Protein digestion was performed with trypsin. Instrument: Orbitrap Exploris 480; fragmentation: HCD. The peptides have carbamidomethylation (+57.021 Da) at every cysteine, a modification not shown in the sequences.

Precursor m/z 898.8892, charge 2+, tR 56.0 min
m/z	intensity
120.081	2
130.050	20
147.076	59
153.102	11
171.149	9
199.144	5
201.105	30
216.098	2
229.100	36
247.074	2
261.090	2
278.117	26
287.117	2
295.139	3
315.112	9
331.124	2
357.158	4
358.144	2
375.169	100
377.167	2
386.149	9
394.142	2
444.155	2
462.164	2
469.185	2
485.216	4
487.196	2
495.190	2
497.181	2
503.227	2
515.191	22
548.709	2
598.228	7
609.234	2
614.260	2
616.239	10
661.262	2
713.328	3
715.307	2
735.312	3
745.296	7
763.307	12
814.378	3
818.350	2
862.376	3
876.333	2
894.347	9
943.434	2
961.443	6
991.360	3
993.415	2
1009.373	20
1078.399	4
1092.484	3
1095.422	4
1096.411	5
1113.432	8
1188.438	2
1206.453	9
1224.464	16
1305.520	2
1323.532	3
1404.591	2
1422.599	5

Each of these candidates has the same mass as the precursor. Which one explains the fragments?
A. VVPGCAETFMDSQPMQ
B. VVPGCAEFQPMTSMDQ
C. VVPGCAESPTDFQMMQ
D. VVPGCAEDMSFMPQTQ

Result: A, VVPGCAETFMDSQPMQ. b and y ions matched in the spectrum: 10 for A, 3 for B, 4 for C and 3 for D.

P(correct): 99%
Peak annotations: y3 (375.169) | y1 (147.076) | internal-PM (229.100) | internal-PM-CO (201.105) | y2 (278.117) | internal-PGCAE (515.191) | y1-NH3 (130.050) | internal-PGCAET (616.239) | internal-PGC (315.112) | internal-PGCA (386.149) | a2 (171.149) | b9 (961.443) | b2 (199.144) | b13 (1422.599) | y3-H2O (357.158) | y4-H2O (485.216) | b8 (814.378) | b10 (1092.484) | b7 (713.328) | y3-NH3 (358.144) | internal-SQ (216.098) | b13-H2O (1404.591) | internal-CAET (462.164) | b9-H2O (943.434) | y2-NH3 (261.090) | internal-MD (247.074) | y4 (503.227) | Imm-F (120.081) | internal-TFMD (495.190) | internal-FMD (394.142) | internal-DSQ (331.124)